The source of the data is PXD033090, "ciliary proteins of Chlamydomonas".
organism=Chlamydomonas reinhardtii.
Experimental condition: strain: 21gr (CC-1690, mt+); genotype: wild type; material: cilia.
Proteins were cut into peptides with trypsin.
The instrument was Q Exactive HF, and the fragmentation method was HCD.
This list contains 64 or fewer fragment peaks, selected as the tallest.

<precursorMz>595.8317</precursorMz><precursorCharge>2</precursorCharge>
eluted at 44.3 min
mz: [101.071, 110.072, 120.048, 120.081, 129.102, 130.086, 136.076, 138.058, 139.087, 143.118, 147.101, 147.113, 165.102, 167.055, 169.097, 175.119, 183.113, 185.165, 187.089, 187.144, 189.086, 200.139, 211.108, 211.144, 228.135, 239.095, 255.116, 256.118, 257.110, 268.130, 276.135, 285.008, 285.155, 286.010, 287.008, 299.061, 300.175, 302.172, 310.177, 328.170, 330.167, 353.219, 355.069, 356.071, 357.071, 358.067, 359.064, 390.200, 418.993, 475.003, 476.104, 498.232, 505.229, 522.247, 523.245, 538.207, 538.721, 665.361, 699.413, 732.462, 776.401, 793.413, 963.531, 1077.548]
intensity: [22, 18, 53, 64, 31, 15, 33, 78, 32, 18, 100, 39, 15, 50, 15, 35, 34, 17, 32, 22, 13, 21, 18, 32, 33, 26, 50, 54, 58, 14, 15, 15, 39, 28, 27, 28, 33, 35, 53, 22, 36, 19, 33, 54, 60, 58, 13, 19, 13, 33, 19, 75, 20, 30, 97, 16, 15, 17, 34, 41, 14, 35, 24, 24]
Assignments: 147.113 (y1+ +K); 310.177 (y2+ +Y); 665.361 (y5+ +NQI); 793.413 (y6+ +Q); 963.531 (y8+ +GL); 228.135 (b2+ +IN); 285.155 (b3+ +G); 129.102 (y1-H2O+); 130.086 (y1-NH3+); 776.401 (y6-NH3+); 211.108 (b2-NH3+); 268.130 (b3-NH3+); 200.139 (a2+); 101.071 (Q immonium); 136.076 (Y immonium)
Peptide call: INGLQNQIYK (confidence 0.99)
PTMs: none
Mass error: +2.8 ppm
Share of listed intensity explained: 19%
Precursor neutral mass: 1189.649 Da